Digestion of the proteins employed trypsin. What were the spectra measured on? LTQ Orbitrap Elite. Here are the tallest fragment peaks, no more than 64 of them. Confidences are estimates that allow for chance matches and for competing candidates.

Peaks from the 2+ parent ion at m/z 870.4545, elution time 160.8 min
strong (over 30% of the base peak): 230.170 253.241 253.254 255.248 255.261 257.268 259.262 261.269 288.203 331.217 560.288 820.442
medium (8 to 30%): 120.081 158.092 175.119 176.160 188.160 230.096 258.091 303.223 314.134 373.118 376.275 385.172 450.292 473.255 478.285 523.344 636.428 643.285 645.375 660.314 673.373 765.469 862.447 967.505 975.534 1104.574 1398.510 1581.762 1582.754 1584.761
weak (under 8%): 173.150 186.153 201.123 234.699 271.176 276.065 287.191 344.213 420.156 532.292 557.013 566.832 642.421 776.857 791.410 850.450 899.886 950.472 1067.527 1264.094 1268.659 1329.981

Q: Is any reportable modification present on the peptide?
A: Yes, it has a TMT 6/10/11-plex tag on the N-terminus and carbamidomethylation on C9.

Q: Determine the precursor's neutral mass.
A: M = (m/z − 1.00728) × 2 = 1738.894 Da.

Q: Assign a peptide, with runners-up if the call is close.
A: (+229.16)-NESIFFIPC(+57.02)DLR
Estimated confidence: 99%

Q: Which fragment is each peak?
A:
120.081,immonium F
158.092,y1-NH3
175.119,y1
230.170,tag ion
271.176,y2-NH3
288.203,y2
344.213,b1
373.118,PC(+57.02)D internal
473.255,b2
532.292,a3
560.288,b3
643.285,y5-NH3
645.375,a4
660.314,y5
673.373,b4
820.442,b5
967.505,b6
1067.527,y8
Further peaks fit a co-eluting peptide: (+229.16)-TFPSEAIEIFK(+229.16), 2+, precursor 870.50. Ions: y1 376.275, b2 478.285, y2 523.344, y3 636.428, y4 765.469, b5 791.410, b6 862.447, b7 975.534, b8 1104.574